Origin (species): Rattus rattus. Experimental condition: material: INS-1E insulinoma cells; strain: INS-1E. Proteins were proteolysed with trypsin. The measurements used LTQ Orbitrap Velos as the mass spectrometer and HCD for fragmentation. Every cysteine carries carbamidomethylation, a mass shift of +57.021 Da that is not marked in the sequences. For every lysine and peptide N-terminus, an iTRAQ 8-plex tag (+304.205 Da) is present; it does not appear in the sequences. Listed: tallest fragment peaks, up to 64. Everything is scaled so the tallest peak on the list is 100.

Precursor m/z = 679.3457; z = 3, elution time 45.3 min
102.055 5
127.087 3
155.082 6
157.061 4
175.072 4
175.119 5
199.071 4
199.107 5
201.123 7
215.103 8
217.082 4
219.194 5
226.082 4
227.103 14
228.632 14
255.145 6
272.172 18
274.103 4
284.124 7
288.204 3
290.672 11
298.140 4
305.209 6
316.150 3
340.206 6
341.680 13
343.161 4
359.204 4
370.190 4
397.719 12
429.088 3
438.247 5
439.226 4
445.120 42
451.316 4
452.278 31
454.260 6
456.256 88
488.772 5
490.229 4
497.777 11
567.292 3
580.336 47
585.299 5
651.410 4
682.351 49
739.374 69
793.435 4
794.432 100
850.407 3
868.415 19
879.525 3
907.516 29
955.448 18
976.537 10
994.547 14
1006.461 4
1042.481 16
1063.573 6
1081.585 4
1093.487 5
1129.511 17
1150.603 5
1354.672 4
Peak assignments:
y1 +R	175.119
y2 +P	272.172
y3 +S	359.204
y4 +P	456.256
y4(2+)	228.632
y5 +E	585.299
y6 +P	682.351
y6(2+)	341.680
y7 +G	739.374
y7(2+)	370.190
y8 +E	868.415
y9 +S	955.448
y10 +S	1042.481
y11 +S	1129.511
b1 +F	452.278
b2 +Q	580.336
b4 +VD	794.432
b5 +I	907.516
b6 +S	994.547
b7 +S	1081.585
b10 +SEG	1354.672
y2-17	255.145
y4-18	438.247
y4-17	439.226
y5-18	567.292
y8-18	850.407
b6-18	976.537
b7-18	1063.573
b8-18	1150.603
a3	651.410
a5	879.525
internal GP-28	127.087
internal GP	155.082
internal SS-18	157.061
internal SS	175.072
internal SE-18	199.071
internal PE-28	199.107
internal IS	201.123
internal VD	215.103
internal SE	217.082
internal PE	227.103
internal SEG	274.103
internal EGP	284.124
internal DIS-18	298.140
internal DIS	316.150
internal QVD	343.161
immonium E	102.055
tag ion	305.209
Peptide matches:
* FQVDISSSEGPEPSPR	almost certain
Molecular formula: C81[13C]7H138N23[15N]O31
Theoretical neutral mass: 2035.0165 Da
Precursor error: -0.6 ppm
Explained intensity: 85%
Bonds covered: 14 of 15
Observed mass: 2035.015 Da
Stretches of unproven order: V3-D4